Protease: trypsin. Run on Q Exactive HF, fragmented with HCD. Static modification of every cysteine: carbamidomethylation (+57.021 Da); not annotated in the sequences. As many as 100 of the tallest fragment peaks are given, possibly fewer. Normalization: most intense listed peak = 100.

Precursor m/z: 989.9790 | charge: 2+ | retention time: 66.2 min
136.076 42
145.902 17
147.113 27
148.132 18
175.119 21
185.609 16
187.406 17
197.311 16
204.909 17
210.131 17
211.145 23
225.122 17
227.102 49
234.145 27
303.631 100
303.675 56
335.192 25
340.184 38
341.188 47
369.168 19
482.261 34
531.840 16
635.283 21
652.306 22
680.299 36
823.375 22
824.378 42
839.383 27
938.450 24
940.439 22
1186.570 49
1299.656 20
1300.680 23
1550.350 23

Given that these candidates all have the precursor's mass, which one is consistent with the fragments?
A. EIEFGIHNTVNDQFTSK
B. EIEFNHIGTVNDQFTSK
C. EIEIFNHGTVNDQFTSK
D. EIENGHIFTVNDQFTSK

D

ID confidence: 99%
Ion assignments: 147.113 = y_1 | 225.122 = b_2-H2O | 234.145 = y_2 | 335.192 = y_3 | 482.261 = y_4 | 652.306 = a_6 | 680.299 = b_6 | 839.383 = y_7 | 938.450 = y_8 | 940.439 = b_8 | 1186.570 = y_10 | 1299.656 = y_11